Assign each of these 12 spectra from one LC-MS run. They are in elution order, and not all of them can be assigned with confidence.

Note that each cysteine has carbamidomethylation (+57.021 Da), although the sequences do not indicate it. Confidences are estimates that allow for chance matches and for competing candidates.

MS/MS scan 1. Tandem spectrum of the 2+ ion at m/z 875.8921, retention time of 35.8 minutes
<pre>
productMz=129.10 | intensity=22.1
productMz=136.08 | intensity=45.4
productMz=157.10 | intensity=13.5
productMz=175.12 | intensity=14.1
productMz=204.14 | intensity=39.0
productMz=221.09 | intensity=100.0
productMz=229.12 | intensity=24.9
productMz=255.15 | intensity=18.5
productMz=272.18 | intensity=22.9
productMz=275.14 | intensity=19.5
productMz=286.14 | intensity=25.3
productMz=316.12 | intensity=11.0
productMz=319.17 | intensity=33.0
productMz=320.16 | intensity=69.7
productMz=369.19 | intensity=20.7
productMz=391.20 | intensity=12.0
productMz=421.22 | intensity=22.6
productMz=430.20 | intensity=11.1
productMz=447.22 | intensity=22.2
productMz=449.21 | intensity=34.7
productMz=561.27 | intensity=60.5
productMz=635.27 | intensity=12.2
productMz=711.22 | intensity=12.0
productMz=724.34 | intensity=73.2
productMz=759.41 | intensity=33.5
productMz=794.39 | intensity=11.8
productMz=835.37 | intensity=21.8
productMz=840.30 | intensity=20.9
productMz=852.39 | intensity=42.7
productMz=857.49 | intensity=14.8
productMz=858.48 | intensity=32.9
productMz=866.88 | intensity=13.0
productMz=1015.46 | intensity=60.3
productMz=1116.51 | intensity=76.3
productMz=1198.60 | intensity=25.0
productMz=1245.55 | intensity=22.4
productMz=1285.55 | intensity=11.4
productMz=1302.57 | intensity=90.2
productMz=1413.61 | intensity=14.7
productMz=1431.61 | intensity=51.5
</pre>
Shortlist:
#1 YGVEGETYQYNQDGK	99%
Modifications: none
Ion assignments: 221.09 b2, 1302.57 y11, 1116.51 y9, 724.34 y6, 320.16 b3, 561.27 y5, 1015.46 y8, 1431.61 y12, 136.08 Y immonium, 852.39 y7, 204.14 y2, 449.21 b4, 319.17 y3, 286.14 int GVE, 229.12 int VE, 421.22 a4, 1245.55 y10, 447.22 y4, 129.10 y1-H2O, 835.37 y7-NH3, 1413.61 y12-H2O, 157.10 int GV, 635.27 b6, 1285.55 y11-NH3, 430.20 y4-NH3, 316.12 int EGE

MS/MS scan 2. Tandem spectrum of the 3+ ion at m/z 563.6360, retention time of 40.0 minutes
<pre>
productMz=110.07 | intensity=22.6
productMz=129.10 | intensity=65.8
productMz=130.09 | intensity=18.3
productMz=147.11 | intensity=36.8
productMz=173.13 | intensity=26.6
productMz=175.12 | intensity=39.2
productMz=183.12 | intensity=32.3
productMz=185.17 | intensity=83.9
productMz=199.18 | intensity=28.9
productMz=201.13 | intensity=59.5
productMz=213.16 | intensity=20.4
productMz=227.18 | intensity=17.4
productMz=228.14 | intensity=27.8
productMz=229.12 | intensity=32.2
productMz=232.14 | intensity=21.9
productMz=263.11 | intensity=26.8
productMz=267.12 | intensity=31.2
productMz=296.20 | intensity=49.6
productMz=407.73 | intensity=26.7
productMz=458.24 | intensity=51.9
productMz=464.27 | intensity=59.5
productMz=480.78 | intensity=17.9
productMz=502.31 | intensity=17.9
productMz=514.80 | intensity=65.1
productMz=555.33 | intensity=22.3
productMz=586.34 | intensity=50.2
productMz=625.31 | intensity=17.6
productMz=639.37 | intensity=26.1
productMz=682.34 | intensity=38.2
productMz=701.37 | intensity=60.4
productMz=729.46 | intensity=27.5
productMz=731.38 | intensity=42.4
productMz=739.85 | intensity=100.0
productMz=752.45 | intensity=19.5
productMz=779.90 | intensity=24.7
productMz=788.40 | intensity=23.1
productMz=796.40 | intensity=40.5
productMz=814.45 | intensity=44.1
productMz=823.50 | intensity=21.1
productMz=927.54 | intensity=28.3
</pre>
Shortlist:
#1 LNTEDVEKEVADAKK	60%
Ion assignments: 731.38 y13²⁺, 147.11 y1, 228.14 b2, 779.90 y14-NH3²⁺, 788.40 y14²⁺, 130.09 y1-NH3

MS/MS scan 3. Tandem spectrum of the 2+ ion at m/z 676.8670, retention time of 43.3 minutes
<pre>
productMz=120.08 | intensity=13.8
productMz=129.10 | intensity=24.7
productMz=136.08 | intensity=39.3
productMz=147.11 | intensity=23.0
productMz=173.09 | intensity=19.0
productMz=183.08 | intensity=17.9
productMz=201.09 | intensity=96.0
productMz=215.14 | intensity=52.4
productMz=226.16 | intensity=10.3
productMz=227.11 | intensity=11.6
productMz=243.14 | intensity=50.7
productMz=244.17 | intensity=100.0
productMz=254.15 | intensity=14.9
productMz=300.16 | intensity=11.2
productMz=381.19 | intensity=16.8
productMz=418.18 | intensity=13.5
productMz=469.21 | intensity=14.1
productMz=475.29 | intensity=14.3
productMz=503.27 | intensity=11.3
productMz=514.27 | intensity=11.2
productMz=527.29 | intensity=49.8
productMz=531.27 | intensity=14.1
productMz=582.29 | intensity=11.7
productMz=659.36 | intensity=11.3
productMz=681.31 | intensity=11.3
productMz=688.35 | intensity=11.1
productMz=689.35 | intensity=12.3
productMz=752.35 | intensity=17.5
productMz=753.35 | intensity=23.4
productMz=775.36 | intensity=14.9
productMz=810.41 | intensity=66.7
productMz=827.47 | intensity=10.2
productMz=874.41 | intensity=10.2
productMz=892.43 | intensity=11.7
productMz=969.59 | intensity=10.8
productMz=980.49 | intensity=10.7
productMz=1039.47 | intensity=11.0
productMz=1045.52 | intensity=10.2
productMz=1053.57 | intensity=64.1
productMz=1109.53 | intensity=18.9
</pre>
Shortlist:
#1 EAVPENQLLDPK	90%
Modifications: none
Ion assignments: 244.17 y2, 201.09 b2, 1053.57 y9, 527.29 y9²⁺, 129.10 y1-H2O, 147.11 y1, 173.09 a2, 183.08 b2-H2O, 469.21 int PENQ, 582.29 int PENQL, 227.11 int PE, 300.16 b3, 226.16 y2-H2O, 827.47 y7

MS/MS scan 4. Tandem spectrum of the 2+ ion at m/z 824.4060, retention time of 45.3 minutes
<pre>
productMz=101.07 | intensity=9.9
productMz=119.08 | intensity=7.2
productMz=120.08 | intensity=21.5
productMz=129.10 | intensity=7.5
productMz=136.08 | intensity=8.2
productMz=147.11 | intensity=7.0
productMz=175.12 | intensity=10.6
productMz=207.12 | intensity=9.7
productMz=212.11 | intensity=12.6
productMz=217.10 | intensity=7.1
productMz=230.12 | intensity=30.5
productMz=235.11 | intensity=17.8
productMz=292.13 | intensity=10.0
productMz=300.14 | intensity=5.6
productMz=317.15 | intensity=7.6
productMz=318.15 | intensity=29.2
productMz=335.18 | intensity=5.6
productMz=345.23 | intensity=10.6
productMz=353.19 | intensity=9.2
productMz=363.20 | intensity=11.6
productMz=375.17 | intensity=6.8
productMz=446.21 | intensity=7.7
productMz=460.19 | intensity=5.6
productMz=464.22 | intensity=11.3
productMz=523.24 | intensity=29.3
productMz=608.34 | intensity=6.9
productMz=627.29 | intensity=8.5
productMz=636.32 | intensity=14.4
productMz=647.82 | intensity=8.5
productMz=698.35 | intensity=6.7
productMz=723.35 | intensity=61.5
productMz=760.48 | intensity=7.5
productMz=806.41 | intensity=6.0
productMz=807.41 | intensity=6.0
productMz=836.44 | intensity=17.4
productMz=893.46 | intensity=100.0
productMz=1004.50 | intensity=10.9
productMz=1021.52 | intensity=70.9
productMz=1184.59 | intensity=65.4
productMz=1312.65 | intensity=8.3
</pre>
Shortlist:
#1 FSTQYQGLSICSTR	99%
Modifications: only the fixed ones
Ion assignments: 893.46 y8, 1021.52 y9, 1184.59 y10, 723.35 y6, 230.12 int TQ, 523.24 y4, 318.15 b3-H2O, 120.08 F immonium, 235.11 b2, 836.44 y7, 636.32 y5, 212.11 int TQ-H2O, 363.20 y3, 464.22 b4, 1004.50 y9-NH3, 175.12 y1, 292.13 int QY, 101.07 Q immonium, 207.12 a2, 627.29 b5, 647.82 y11-H2O²⁺, 1312.65 y11, 136.08 Y immonium, 446.21 b4-H2O, 317.15 int STQ, 217.10 b2-H2O, 698.35 y12-H2O²⁺

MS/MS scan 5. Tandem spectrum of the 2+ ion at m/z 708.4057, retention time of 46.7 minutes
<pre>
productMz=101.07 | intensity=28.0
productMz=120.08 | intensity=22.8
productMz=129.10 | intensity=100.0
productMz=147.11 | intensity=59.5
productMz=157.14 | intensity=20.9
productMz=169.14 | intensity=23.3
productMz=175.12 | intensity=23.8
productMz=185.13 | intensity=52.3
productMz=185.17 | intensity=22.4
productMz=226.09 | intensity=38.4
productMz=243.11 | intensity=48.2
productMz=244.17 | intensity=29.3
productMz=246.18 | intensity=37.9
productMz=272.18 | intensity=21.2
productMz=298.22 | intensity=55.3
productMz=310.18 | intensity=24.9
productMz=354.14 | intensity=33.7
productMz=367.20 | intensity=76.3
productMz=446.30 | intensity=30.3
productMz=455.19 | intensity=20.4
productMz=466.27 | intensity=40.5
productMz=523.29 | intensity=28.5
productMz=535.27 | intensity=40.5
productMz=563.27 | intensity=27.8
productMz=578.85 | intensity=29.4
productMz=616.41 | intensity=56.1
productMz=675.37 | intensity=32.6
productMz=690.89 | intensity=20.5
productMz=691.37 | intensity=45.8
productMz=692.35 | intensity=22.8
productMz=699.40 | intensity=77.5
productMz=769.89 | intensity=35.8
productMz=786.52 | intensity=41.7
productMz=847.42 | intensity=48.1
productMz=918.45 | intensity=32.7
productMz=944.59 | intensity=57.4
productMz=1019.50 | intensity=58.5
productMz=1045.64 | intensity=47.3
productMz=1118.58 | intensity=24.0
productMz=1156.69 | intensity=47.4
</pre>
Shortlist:
#1 QNQTGTGIGLSIVK	99%
Modifications: none
Ion assignments: 129.10 y1-H2O, 699.40 p-H2O²⁺, 147.11 y1, 944.59 y10, 616.41 y6, 243.11 b2, 1045.64 y11, 786.52 y8, 226.09 b2-NH3, 246.18 y2, 354.14 b3-NH3, 446.30 y4, 101.07 a1, 455.19 b4-NH3

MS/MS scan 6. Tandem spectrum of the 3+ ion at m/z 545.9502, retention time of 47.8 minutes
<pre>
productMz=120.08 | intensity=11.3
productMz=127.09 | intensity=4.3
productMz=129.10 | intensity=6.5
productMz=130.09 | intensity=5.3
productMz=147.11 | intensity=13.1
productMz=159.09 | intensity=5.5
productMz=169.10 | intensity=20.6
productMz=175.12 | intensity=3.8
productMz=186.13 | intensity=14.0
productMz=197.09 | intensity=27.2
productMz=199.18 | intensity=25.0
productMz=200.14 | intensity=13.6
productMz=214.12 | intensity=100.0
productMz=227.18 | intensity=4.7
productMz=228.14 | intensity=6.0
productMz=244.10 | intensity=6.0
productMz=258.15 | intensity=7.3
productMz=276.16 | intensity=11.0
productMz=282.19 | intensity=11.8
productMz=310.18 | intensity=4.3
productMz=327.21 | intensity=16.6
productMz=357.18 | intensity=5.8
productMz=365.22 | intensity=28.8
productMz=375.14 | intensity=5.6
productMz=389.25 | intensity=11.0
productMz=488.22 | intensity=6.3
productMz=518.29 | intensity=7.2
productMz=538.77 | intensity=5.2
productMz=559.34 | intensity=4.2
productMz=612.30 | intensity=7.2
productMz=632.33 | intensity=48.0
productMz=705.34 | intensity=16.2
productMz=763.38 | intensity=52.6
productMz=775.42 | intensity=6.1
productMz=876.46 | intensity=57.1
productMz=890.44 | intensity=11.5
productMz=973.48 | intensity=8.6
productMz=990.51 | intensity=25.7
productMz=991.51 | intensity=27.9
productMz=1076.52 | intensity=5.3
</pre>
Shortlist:
#1 LIGEFWDTDQQKR	99%
Modifications: none
Ion assignments: 199.18 a2, 705.34 y11²⁺, 890.44 y7, 120.08 F immonium, 612.30 y9²⁺, 775.42 y6, 159.09 W immonium, 1076.52 y8, 538.77 y8²⁺, 227.18 b2, 559.34 y4, 175.12 y1
Probable second peptide in the scan: VNLMNELEK (2+, m/z 545.29): 147.11 y1, 214.12 b2, 276.16 y2, 327.21 b3, 389.25 y3, 518.29 y4, 632.33 y5, 763.38 y6, 876.46 y7, 990.51 y8

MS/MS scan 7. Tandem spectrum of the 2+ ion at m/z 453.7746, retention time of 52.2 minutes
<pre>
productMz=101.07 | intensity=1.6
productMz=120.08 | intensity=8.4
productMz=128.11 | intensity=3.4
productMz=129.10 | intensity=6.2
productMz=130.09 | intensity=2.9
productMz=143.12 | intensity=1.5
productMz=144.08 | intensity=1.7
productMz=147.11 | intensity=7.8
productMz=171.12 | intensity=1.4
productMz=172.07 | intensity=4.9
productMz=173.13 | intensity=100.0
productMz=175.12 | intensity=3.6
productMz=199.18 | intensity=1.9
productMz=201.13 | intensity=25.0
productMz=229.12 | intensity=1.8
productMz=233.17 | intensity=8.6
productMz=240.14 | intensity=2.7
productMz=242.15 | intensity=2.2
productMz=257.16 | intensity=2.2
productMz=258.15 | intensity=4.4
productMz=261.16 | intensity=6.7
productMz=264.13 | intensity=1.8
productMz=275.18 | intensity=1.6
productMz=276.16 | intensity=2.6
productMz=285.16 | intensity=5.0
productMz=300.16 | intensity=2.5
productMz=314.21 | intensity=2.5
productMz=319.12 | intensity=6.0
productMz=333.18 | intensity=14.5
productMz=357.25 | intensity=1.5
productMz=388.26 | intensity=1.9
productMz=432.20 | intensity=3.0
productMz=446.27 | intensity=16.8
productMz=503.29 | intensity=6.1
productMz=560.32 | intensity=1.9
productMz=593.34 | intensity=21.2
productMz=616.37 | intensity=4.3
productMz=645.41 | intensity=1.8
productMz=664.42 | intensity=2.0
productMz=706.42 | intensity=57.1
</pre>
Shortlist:
#1 SILFLGEK	99%
Modifications: none
Ion assignments: 173.13 a2, 706.42 y6, 201.13 b2, 593.34 y5, 446.27 y4, 333.18 y3, 233.17 int LF-CO, 120.08 F immonium, 147.11 y1, 261.16 int LF, 129.10 y1-H2O, 258.15 y2-H2O, 130.09 y1-NH3, 276.16 y2, 314.21 b3, 300.16 int LGE, 143.12 int LG-CO, 171.12 int LG

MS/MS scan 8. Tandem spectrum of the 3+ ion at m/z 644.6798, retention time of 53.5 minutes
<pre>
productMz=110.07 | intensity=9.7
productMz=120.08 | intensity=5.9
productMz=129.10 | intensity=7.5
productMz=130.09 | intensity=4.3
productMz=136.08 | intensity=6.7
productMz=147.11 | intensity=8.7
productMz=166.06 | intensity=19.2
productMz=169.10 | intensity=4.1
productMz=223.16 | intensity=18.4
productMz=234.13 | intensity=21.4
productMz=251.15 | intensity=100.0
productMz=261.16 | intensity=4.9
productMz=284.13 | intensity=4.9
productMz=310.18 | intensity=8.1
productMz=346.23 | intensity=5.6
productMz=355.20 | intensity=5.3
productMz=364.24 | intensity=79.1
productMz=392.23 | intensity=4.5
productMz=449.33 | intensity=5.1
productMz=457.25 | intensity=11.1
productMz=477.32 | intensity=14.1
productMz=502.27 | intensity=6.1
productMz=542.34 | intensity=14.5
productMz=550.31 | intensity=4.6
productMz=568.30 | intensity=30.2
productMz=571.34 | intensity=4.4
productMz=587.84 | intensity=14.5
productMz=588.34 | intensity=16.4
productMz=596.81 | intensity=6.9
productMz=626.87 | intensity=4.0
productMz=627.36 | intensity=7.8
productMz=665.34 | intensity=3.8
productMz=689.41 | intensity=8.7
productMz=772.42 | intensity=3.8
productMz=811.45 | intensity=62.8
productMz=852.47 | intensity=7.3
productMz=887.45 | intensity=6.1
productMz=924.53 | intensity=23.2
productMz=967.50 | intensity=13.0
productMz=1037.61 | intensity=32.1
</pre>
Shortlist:
#1 VHELAPDVAIDSNPLWR	90%
Modifications: none
Ion assignments: 457.25 y3-NH3, 110.07 H immonium, 887.45 y7, 550.31 b5, 571.34 y4, 772.42 y6

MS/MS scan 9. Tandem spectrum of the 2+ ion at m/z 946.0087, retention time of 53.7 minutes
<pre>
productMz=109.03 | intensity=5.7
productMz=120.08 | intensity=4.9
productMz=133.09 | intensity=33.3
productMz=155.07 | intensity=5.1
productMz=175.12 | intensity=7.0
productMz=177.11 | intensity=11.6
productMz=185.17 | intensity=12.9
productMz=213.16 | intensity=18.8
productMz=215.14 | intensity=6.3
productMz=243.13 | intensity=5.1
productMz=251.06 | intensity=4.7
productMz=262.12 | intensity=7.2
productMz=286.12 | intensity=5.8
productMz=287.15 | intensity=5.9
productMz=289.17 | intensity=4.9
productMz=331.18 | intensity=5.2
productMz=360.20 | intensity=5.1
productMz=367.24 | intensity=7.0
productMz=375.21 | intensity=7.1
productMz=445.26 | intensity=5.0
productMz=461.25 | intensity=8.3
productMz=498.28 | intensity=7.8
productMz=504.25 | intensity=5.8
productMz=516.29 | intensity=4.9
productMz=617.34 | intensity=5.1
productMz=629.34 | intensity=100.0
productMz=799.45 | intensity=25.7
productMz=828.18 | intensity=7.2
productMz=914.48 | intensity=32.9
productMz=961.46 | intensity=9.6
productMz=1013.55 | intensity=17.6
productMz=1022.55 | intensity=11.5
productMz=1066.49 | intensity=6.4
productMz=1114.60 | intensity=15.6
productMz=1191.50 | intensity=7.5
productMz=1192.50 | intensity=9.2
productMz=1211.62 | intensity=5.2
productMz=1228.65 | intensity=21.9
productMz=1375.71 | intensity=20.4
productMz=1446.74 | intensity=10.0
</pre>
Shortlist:
#1 LVMTAFNTVDGIPATANR	99%
Modifications: none
Ion assignments: 629.34 y6, 914.48 y9, 799.45 y8, 1228.65 y12, 1375.71 y13, 213.16 b2, 1013.55 y10, 1114.60 y11, 185.17 a2, 1446.74 y14, 461.25 y4, 498.28 b5-H2O, 262.12 int FN, 175.12 y1, 1211.62 y12-NH3, 360.20 y3, 445.26 b4, 516.29 b5, 120.08 F immonium, 289.17 y2

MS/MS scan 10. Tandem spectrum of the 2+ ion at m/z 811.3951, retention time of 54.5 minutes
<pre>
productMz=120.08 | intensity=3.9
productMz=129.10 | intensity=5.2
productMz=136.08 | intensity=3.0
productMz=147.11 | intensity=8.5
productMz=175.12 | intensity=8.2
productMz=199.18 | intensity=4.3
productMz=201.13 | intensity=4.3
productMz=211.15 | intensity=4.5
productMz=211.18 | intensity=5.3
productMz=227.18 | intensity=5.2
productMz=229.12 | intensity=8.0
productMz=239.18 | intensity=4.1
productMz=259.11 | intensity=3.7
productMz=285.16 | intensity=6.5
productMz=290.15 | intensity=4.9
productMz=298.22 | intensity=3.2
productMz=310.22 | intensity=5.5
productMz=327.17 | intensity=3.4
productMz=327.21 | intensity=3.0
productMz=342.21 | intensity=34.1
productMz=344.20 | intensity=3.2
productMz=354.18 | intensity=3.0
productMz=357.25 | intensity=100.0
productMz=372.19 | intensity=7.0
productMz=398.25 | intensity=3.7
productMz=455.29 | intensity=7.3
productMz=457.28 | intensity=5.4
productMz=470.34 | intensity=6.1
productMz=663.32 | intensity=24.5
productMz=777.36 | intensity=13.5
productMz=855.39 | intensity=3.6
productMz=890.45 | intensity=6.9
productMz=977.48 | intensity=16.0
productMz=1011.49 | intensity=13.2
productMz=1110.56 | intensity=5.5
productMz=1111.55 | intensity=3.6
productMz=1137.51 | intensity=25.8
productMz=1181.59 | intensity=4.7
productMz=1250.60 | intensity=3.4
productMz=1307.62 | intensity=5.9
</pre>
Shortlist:
#1 LSNGLCSLNPFEDR	99%
Modifications: only the fixed ones
Ion assignments: 1137.51 y9, 663.32 y5, 977.48 y8, 777.36 y6, 175.12 y1, 372.19 b4, 890.45 y7, 285.16 int NGL, 1307.62 y11, 290.15 y2, 201.13 b2, 120.08 F immonium, 259.11 int SNG, 1250.60 y10, 344.20 a4, 354.18 b4-H2O
Probable second peptide in the scan: LLAAAAVGVTSDTFER (2+, m/z 810.95): 227.18 b2, 298.22 b3, 1011.49 y9, 1110.56 y10, 1181.59 y11

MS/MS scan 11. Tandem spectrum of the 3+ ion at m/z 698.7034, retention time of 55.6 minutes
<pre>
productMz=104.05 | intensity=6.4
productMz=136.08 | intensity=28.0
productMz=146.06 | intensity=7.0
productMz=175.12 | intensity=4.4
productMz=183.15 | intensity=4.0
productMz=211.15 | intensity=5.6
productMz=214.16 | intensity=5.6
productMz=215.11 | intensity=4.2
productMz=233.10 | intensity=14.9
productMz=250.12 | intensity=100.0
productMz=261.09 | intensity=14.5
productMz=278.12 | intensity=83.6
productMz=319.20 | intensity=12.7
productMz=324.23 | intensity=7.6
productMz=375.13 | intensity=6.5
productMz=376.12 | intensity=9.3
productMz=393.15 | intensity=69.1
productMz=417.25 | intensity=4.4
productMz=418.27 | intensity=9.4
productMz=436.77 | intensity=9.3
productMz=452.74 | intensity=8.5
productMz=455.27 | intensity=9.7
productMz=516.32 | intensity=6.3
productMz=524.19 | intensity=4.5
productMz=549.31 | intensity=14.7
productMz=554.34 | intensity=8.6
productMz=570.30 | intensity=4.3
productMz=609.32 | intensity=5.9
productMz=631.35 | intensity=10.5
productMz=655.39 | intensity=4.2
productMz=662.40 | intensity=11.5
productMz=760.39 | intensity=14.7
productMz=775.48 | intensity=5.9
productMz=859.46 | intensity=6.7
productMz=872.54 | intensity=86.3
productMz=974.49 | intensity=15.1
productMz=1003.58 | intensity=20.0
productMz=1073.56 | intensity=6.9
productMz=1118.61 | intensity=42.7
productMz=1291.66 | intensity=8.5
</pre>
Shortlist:
#1 QLLVEHDSVVDVEDVLER	90%
Modifications: none
Ion assignments: 974.49 y8, 760.39 y6, 631.35 y5, 452.74 b8-H2O²⁺, 1073.56 y9, 859.46 y7, 516.32 y4, 609.32 b11-H2O²⁺, 214.16 a2, 417.25 y3, 175.12 y1
Probable second peptide in the scan: NYDMPIIMVTAK (2+, m/z 698.36): 278.12 b2, 319.20 y3, 393.15 b3, 418.27 y4, 524.19 b4, 549.31 y5, 662.40 y6, 775.48 y7, 872.54 y8, 1003.58 y9, 1118.61 y10

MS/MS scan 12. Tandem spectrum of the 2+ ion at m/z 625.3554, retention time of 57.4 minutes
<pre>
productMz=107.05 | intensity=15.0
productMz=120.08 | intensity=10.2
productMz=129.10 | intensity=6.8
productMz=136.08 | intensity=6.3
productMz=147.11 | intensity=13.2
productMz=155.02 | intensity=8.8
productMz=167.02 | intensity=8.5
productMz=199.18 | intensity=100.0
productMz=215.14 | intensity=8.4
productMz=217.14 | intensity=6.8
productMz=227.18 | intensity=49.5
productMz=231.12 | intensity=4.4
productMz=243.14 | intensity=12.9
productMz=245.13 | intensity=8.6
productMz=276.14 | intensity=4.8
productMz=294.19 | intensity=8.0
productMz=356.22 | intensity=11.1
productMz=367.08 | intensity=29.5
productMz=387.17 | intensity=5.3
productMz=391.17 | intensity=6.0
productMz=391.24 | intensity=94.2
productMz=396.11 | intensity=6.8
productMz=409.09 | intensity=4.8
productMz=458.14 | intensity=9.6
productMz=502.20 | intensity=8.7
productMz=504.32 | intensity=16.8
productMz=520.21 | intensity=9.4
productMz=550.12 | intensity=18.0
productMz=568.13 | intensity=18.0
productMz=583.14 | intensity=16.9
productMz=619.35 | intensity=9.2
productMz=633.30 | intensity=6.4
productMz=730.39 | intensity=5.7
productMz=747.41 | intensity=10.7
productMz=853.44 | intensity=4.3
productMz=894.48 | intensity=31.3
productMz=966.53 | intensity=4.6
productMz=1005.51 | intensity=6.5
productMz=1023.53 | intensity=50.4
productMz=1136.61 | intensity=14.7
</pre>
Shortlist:
#1 ILEFQDIPFK	99%
Modifications: none
Ion assignments: 199.18 a2, 391.24 y3, 1023.53 y8, 227.18 b2, 894.48 y7, 504.32 y4, 1136.61 y9, 147.11 y1, 243.14 int LE, 356.22 b3, 747.41 y6, 120.08 F immonium, 520.21 int EFQD, 619.35 y5, 245.13 int PF, 215.14 int LE-CO, 294.19 y2, 217.14 int PF-CO, 129.10 y1-H2O, 1005.51 y8-H2O, 730.39 y6-NH3, 276.14 int FQ

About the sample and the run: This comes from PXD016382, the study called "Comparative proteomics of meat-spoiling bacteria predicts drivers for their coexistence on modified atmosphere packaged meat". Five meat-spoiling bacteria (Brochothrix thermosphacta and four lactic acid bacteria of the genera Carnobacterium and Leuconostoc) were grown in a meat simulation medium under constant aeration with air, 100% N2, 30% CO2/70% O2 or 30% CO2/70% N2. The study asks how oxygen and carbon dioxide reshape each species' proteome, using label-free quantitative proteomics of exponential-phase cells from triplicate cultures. Sample details: material: bacterial cells; medium: meat simulation medium; time: exponential growth phase. The digest was prepared with trypsin. Fragmentation was carried out by HCD, with Q Exactive HF-X as the instrument.